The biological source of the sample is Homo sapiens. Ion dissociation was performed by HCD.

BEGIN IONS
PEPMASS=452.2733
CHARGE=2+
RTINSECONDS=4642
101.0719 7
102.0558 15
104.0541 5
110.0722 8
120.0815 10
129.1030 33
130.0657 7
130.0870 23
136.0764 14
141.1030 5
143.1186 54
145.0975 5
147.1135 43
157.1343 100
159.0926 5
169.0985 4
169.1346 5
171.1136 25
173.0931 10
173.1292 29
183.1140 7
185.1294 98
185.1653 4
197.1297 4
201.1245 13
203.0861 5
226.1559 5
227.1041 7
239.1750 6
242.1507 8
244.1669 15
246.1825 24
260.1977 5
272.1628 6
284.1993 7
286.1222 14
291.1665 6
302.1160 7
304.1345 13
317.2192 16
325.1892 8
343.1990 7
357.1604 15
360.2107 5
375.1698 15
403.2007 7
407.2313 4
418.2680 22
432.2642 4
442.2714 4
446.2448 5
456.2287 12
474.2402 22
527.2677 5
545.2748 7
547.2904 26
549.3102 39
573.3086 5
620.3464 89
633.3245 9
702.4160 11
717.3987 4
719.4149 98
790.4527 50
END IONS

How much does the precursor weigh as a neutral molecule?
902.532 Da, the result of (m/z minus 1.00728) times 2.

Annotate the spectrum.
* 147.1135 = y1 +K
* 246.1825 = y2 +V
* 317.2192 = y3 +A
* 418.2680 = y4 +T
* 549.3102 = y5 +M
* 620.3464 = y6 +A
* 719.4149 = y7 +V
* 360.2107 = y7++
* 790.4527 = y8 +A
* 185.1294 = b2 +LA
* 284.1993 = b3 +V
* 129.1030 = y1-H2O
* 130.0870 = y1-NH3
* 201.1245 = y4-NH3++
* 157.1343 = a2
* 143.1186 = internal AV-CO
* 145.0975 = internal TA-CO
* 171.1136 = internal AV
* 173.0931 = internal TA
* 203.0861 = internal AM
* 242.1507 = internal AVA
* 272.1628 = internal TAV
* 286.1222 = internal AMT-H2O
* 304.1345 = internal AMT
* 375.1698 = internal AMTA
* 403.2007 = internal VAMT
* 104.0541 = immonium M

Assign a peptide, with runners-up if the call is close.
LAVAMTAVK, probability 99%

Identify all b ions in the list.
b2 and b3.